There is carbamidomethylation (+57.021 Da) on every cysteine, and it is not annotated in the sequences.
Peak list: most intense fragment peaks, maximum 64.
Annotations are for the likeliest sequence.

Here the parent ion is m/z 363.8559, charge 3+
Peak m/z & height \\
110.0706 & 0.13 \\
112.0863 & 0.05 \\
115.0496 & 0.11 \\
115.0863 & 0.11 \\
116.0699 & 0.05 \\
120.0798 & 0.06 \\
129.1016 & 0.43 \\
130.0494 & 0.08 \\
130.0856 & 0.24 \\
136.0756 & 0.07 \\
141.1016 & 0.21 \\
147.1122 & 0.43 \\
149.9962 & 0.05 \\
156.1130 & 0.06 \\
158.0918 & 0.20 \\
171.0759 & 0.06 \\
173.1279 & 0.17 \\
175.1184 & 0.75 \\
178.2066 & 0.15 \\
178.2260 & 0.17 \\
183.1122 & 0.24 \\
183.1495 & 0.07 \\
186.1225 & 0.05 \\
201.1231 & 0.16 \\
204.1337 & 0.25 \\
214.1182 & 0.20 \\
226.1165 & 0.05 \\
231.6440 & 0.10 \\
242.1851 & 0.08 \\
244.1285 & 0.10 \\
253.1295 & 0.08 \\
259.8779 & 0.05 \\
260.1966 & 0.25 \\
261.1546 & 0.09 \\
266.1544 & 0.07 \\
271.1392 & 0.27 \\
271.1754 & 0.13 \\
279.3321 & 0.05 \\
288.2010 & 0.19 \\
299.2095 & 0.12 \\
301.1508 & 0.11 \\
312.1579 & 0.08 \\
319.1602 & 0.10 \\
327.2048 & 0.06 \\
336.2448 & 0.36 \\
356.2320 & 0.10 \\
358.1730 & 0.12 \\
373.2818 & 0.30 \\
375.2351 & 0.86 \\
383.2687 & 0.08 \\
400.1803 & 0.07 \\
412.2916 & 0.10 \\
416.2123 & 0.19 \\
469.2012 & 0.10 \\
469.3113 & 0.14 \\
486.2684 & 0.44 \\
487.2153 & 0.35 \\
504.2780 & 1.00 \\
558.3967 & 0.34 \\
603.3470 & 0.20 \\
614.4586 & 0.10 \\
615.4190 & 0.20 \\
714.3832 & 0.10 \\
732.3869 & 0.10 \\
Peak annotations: 112.0863 [immonium R-NH3], 158.0918 [y1-NH3], 171.0759 [b2-NH3(2+)], 173.1279 [internal SL-CO], 175.1184 [y1], 183.1122 [internal SL-H2O], 201.1231 [internal SL], 244.1285 [y4-NH3(2+)], 271.1754 [y2-NH3], 288.2010 [y2], 358.1730 [b2], 375.2351 [y3], 469.2012 [b3-H2O], 486.2684 [y4-H2O], 487.2153 [b3], 504.2780 [y4], 603.3470 [y5], 714.3832 [y6-H2O], 732.3869 [y6]
Ranking: {"DK(gg)EVESLR": "99%"}
Error: -0.3 ppm
Protein: Centrosomal protein of 290 kDa (CEP290, O15078)
Location: 1177-1184
Protein's organism: Homo sapiens

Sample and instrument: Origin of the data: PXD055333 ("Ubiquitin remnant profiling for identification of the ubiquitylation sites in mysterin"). The sample was prepared from Homo sapiens. Sample details: strain: HEK293T; material: cells; genotype: mysterin ATPase mutant (K2426A/K2775A) overexpression; extract: K-ε-GG ubiquitin remnant peptide enrichment. The protein sample was treated with trypsin for digestion. The instrument was Orbitrap Fusion Lumos, and the fragmentation method was HCD.